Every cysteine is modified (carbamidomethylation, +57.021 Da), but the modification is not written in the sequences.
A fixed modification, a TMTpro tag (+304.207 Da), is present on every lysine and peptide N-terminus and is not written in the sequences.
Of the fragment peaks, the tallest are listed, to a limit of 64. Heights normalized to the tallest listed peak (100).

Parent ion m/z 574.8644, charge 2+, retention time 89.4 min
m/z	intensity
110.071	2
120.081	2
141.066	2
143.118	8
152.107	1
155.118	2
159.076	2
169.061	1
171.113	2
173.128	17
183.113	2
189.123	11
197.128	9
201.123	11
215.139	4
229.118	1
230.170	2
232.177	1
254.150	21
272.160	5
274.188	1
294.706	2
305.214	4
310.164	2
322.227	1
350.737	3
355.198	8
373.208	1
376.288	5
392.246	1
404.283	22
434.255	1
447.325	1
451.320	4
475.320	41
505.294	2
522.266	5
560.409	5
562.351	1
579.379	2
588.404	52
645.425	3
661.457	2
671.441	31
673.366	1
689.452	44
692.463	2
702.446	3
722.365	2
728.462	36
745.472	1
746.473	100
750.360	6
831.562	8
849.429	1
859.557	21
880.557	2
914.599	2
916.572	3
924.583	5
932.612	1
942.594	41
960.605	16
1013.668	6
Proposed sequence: VALTGLTVA - 99%
Modifications: only the fixed ones; Formula: C46[13C]7H94N10[15N]2O15; Calculated monoisotopic mass: 1147.7137 Da; Intensity explained: 82%; Cleavages seen: 7 of 8; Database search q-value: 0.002; Peptide ends: one end was not made by the enzyme
Interpreted peaks:
| m/z | ion |
|---|---|
| 141.066 | internal TG-H2O |
| 159.076 | internal TG |
| 171.113 | y2-H2O |
| 173.128 | internal TV-CO |
| 183.113 | internal TV-H2O |
| 189.123 | y2 |
| 197.128 | internal LT-H2O |
| 201.123 | internal TV |
| 215.139 | internal LT |
| 272.160 | y3-H2O |
| 305.214 | whole tag |
| 373.208 | internal TGLT |
| 376.288 | a1 |
| 404.283 | b1 |
| 447.325 | a2 |
| 475.320 | b2 |
| 560.409 | a3 |
| 588.404 | b3 |
| 661.457 | a4 |
| 671.441 | b4-H2O |
| 689.452 | b4 |
| 728.462 | b5-H2O |
| 746.473 | b5 |
| 831.562 | a6 |
| 859.557 | b6 |
| 932.612 | a7 |
| 942.594 | b7-H2O |
| 960.605 | b7 |

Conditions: Sample: Rattus norvegicus. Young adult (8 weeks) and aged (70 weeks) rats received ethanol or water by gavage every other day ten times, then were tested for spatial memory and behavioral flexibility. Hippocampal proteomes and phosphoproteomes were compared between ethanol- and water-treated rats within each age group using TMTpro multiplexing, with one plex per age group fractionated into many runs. For digestion, trypsin was used. MS/MS acquired on Q Exactive HF.